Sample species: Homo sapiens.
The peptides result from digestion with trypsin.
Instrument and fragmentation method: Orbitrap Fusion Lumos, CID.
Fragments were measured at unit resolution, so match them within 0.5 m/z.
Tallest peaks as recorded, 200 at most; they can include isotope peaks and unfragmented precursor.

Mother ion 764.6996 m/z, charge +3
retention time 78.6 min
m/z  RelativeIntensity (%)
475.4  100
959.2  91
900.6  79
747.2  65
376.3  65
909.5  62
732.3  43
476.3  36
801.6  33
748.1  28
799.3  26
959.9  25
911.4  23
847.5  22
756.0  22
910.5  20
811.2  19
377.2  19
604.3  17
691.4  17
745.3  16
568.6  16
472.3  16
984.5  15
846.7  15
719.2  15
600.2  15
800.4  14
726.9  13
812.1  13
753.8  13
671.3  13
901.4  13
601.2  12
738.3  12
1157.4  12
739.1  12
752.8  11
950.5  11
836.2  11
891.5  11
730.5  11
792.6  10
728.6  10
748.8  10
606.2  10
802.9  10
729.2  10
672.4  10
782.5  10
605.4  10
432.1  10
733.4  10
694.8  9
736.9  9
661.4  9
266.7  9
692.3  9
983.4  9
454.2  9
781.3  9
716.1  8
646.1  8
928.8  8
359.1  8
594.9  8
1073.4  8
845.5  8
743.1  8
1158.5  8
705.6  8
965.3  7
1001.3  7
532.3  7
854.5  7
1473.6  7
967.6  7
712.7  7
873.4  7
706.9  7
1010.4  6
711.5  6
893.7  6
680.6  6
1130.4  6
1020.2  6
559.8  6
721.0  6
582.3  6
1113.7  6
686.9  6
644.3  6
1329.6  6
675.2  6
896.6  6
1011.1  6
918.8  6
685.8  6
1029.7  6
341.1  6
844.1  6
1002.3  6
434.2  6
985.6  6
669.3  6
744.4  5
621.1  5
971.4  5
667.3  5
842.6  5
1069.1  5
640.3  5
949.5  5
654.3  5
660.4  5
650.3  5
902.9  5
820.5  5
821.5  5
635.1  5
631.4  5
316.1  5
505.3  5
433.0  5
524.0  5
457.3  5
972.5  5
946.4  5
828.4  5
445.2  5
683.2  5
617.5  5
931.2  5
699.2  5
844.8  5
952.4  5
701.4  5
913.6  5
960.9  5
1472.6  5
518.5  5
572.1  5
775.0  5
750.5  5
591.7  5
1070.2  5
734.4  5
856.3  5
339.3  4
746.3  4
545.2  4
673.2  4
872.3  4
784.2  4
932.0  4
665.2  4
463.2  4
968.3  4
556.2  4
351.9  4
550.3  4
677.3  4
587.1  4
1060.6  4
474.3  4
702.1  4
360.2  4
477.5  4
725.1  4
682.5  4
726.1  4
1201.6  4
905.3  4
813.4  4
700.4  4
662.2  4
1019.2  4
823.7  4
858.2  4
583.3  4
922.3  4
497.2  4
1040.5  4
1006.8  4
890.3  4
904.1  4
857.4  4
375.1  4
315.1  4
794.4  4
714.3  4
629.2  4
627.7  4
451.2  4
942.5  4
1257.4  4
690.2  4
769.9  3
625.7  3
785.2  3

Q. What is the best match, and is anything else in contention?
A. AEASIQAGAGDGEWEESEVK(tmt)
Conf.: 0.99

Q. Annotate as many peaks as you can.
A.
359.1 b4
376.3 y1
377.2 y1 isotope
454.2 b5-H2O
472.3 b5
475.4 y2
476.3 y2 isotope
600.2 b6
604.3 y3
661.4 y9²⁺
671.3 b7
691.4 y4
692.3 y4 isotope
736.9 b15²⁺
738.3 y11-H2O²⁺
747.2 y11²⁺
781.3 b9-H2O
799.3 b9
800.4 b9 isotope
801.6 b16²⁺
811.2 y13²⁺
820.5 y5
846.7 y14²⁺
900.6 b18-H2O²⁺
909.5 b18²⁺
949.5 y6
959.2 b19²⁺
971.4 b11
1157.4 b13
1158.5 b13 isotope
1472.6 b15

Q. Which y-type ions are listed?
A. y1, y2, y3, y4, y5, y6, y9, y11, y13 and y14.

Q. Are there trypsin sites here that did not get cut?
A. No.